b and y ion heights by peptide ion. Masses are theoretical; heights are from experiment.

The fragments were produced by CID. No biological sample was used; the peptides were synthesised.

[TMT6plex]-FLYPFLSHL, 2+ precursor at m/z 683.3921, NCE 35
269.1608 = 290 = y2; 356.1928 = 240 = y3;
357.2027 = 30 = y6++; 377.2386 = 80 = b1;
438.7343 = 30 = y7++; 469.2769 = 70 = y4;
490.3227 = 160 = b2; 616.3453 = 20 = y5;
617.8447 = 370 = b8++; 653.3860 = 699 = b3;
713.3981 = 200 = y6; 750.4388 = 20 = b4;
876.4614 = 60 = y7; 897.5072 = 430 = b5;
989.5455 = 50 = y8; 1010.5912 = 709 = b6;
1097.6233 = 999 = b7

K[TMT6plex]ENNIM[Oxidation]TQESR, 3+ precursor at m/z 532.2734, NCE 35
175.1190 = 27 = y1; 262.1510 = 110 = y2;
310.6536 = 14 = y5++; 384.1713 = 110 = y6++;
391.1936 = 123 = y3; 414.7425 = 999 = b5++;
440.7133 = 164 = y7++; 487.3078 = 110 = b2;
488.2602 = 370 = b6++; 497.7347 = 110 = y8++;
519.2521 = 96 = y4; 554.7562 = 68 = y9++;
601.3507 = 82 = b3; 602.8133 = 82 = b8++;
620.2998 = 260 = y5; 667.3346 = 68 = b9++;
710.8506 = 55 = b10++; 715.3936 = 192 = b4;
767.3352 = 712 = y6; 828.4777 = 68 = b5;
880.4193 = 68 = y7

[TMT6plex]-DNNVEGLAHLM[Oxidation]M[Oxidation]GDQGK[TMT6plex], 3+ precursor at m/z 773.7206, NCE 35
376.2757 = 133 = y1; 433.2972 = 133 = y2;
561.3558 = 333 = y3; 590.3014 = 599 = b9++;
639.3126 = 133 = y9++; 646.8434 = 400 = b10++;
672.3514 = 133 = b4; 674.8312 = 133 = y10++;
676.3827 = 133 = y4; 720.3611 = 333 = b11++;
731.3732 = 999 = y11++; 733.4042 = 266 = y5;
759.8839 = 67 = y12++; 801.3940 = 200 = b5;
858.4155 = 133 = b6; 880.4396 = 533 = y6;
943.9324 = 133 = b15++; 971.4995 = 333 = b7;
972.4431 = 133 = b16++; 1027.4750 = 200 = y7;
1042.5366 = 533 = b8; 1140.5591 = 67 = y8;
1179.5956 = 133 = b9

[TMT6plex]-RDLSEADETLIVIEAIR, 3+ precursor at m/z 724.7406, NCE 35
251.1528 = 30 = b2++; 288.2030 = 10 = y2;
307.6948 = 10 = b3++; 351.2108 = 10 = b4++;
359.2401 = 70 = y3; 407.2633 = 10 = y7++;
415.7321 = 110 = b5++; 451.2507 = 40 = b6++;
488.2827 = 110 = y4; 501.2982 = 30 = b2;
508.7641 = 999 = b7++; 573.2855 = 180 = b8++;
578.8505 = 10 = y10++; 601.3668 = 360 = y5;
623.8093 = 300 = b9++; 636.3639 = 10 = y11++;
671.8824 = 150 = y12++; 680.3513 = 699 = b10++;
700.4352 = 549 = y6; 701.4144 = 190 = b4;
736.8933 = 420 = b11++; 786.4276 = 330 = b12++;
813.5193 = 430 = y7; 830.4570 = 20 = b5;
842.9696 = 90 = b13++; 901.4941 = 20 = b6;
907.4909 = 150 = b14++; 926.6033 = 130 = y8;
943.0095 = 110 = b15++; 999.5515 = 40 = b16++;
1016.5210 = 40 = b7; 1027.6510 = 90 = y9;
1145.5636 = 20 = b8; 1156.6936 = 200 = y10;
1246.6113 = 30 = b9; 1271.7206 = 10 = y11;
1342.7577 = 20 = y12; 1359.6953 = 40 = b10;
1472.7794 = 10 = b11; 1671.9164 = 20 = y15

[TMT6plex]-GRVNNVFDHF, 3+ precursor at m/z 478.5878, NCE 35
166.0863 = 30 = y1; 303.1452 = 60 = y2;
385.7272 = 20 = b5++; 418.1721 = 90 = y3;
435.2614 = 30 = b6++; 443.2928 = 10 = b2;
508.7956 = 50 = b7++; 542.3612 = 10 = b3;
565.2405 = 50 = y4; 566.3090 = 999 = b8++;
634.8385 = 310 = b9++

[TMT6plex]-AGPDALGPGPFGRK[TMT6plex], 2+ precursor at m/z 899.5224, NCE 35
301.2073 = 60 = b1; 358.2288 = 70 = b2;
376.2757 = 90 = y1; 455.2816 = 10 = b3;
494.3005 = 30 = y7++; 522.8112 = 50 = y8++;
532.3768 = 10 = y2; 570.3085 = 919 = b4;
579.3533 = 10 = y9++; 589.3983 = 50 = y3;
614.8718 = 849 = y10++; 641.3456 = 130 = b5;
672.3853 = 20 = y11++; 711.8882 = 110 = b13++;
720.9117 = 220 = y12++; 736.4667 = 10 = y4;
749.4224 = 190 = y13++; 754.4297 = 200 = b6;
811.4511 = 180 = b7; 833.5195 = 60 = y5;
965.5254 = 40 = b9; 987.5937 = 150 = y7;
1044.6152 = 270 = y8; 1157.6992 = 90 = y9;
1209.6465 = 30 = b11; 1228.7363 = 999 = y10;
1266.6680 = 20 = b12; 1343.7633 = 20 = y11;
1422.7692 = 100 = b13; 1440.8160 = 100 = y12;
1497.8375 = 110 = y13

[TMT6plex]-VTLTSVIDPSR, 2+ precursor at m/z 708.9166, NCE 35
329.2386 = 50 = b1; 359.2037 = 739 = y3;
430.2863 = 30 = b2; 543.3704 = 40 = b3;
587.3148 = 10 = y5; 644.4180 = 50 = b4;
731.4501 = 30 = b5; 773.4152 = 20 = y7;
830.5185 = 70 = b6; 874.4629 = 40 = y8;
943.6025 = 60 = b7; 987.5469 = 20 = y9;
1058.6295 = 999 = b8; 1088.5946 = 80 = y10

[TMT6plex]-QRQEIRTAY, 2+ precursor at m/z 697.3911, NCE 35
253.1183 = 20 = y2; 354.1660 = 10 = y3;
358.2288 = 50 = b1; 386.2192 = 30 = b4++;
442.7612 = 30 = b5++; 510.2671 = 50 = y4;
514.3299 = 90 = b2; 518.7803 = 40 = y8++;
520.8118 = 160 = b6++; 571.3356 = 80 = b7++;
606.8541 = 210 = b8++; 623.3511 = 999 = y5;
642.3885 = 110 = b3; 752.3937 = 40 = y6;
771.4311 = 749 = b4; 880.4523 = 100 = y7;
884.5151 = 60 = b5; 1036.5535 = 20 = y8

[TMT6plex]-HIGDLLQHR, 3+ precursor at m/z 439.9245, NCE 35
156.5926 = 20 = y2++; 175.1190 = 300 = y1;
220.6219 = 30 = y3++; 240.6602 = 50 = b2++;
269.1710 = 150 = b3++; 277.1639 = 190 = y4++;
312.1779 = 350 = y2; 326.6844 = 999 = b4++;
333.7059 = 500 = y5++; 367.2291 = 470 = b1;
383.2265 = 879 = b5++; 391.2194 = 100 = y6++;
419.7301 = 170 = y7++; 476.2722 = 240 = y8++;
480.3132 = 90 = b2; 503.7978 = 240 = b7++;
537.3347 = 90 = b3; 553.3205 = 599 = y4;
572.3273 = 180 = b8++; 652.3616 = 619 = b4;
666.4045 = 130 = y5; 765.4457 = 240 = b5;
781.4315 = 90 = y6; 838.4530 = 70 = y7;
878.5297 = 50 = b6; 1006.5883 = 30 = b7

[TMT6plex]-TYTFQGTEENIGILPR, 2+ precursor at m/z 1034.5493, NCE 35
331.2179 = 160 = b1; 385.2558 = 200 = y3;
494.2812 = 280 = b2; 498.3398 = 30 = y4;
555.3613 = 240 = y5; 571.3142 = 20 = y10++;
595.3289 = 390 = b3; 663.8542 = 10 = y12++;
668.4454 = 140 = y6; 742.3973 = 430 = b4;
782.4883 = 519 = y7; 869.4440 = 60 = y15++;
870.4559 = 689 = b5; 911.5309 = 539 = y8;
927.4774 = 240 = b6; 1028.5250 = 30 = b7;
1040.5735 = 80 = y9; 1141.6212 = 210 = y10;
1157.5676 = 330 = b8; 1198.6426 = 999 = y11;
1286.6102 = 360 = b9; 1326.7012 = 340 = y12;
1400.6532 = 210 = b10; 1473.7697 = 509 = y13;
1513.7372 = 260 = b11; 1570.7587 = 120 = b12;
1574.8173 = 410 = y14; 1683.8428 = 260 = b13;
1737.8806 = 260 = y15; 1796.9268 = 180 = b14;
1893.9796 = 50 = b15

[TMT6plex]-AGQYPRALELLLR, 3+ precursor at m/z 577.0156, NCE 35
175.1190 = 80 = y1; 288.2030 = 20 = y2;
301.2073 = 20 = b1; 358.2288 = 30 = b2;
401.2871 = 30 = y3; 451.7559 = 130 = b6++;
486.2874 = 210 = b3; 487.2745 = 80 = b7++;
492.3217 = 40 = y8++; 514.3712 = 250 = y4;
540.8480 = 70 = y9++; 543.8165 = 50 = b8++;
608.3378 = 370 = b9++; 622.3797 = 50 = y10++;
643.4138 = 90 = y5; 649.3507 = 220 = b4;
664.8798 = 629 = b10++; 686.4090 = 10 = y11++;
714.9197 = 120 = y12++; 721.4219 = 999 = b11++;
756.4978 = 100 = y6; 777.9639 = 579 = b12++;
827.5349 = 160 = y7; 1328.7524 = 10 = b10

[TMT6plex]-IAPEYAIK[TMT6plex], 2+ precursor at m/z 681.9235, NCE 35
343.2543 = 370 = b1; 376.2757 = 210 = y1;
414.2914 = 430 = b2; 475.2814 = 10 = y6++;
489.3598 = 150 = y2; 511.3441 = 20 = b3;
560.3969 = 120 = y3; 640.3867 = 140 = b4;
723.4603 = 220 = y4; 803.4501 = 90 = b5;
852.5028 = 50 = y5; 874.4872 = 170 = b6;
949.5556 = 999 = y6; 987.5712 = 160 = b7;
1020.5927 = 539 = y7

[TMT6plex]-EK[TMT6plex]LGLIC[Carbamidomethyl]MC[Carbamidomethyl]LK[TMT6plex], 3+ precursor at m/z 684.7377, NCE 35
325.1989 = 20 = y3++; 358.7390 = 70 = b2++;
359.2128 = 120 = b1; 376.2757 = 490 = y1;
415.2810 = 120 = b3++; 443.7917 = 519 = b4++;
470.7344 = 60 = y5++; 489.3598 = 390 = y2;
500.3338 = 939 = b5++; 556.8758 = 709 = b6++;
583.8185 = 10 = y7++; 612.3292 = 20 = y8++;
636.8911 = 999 = b7++; 649.3904 = 709 = y3;
668.8713 = 30 = y9++; 702.4114 = 300 = b8++;
716.4707 = 50 = b2; 780.4309 = 539 = y4;
782.4267 = 519 = b9++; 829.5547 = 60 = b3;
838.9688 = 260 = b10++; 847.5002 = 280 = y10++;
886.5762 = 90 = b4; 940.4616 = 869 = y5;
999.6603 = 190 = b5; 1053.5457 = 210 = y6;
1112.7444 = 160 = b6; 1166.6298 = 30 = y7;
1223.6511 = 70 = y8; 1272.7750 = 20 = b7;
1336.7352 = 30 = y9; 1403.8154 = 10 = b8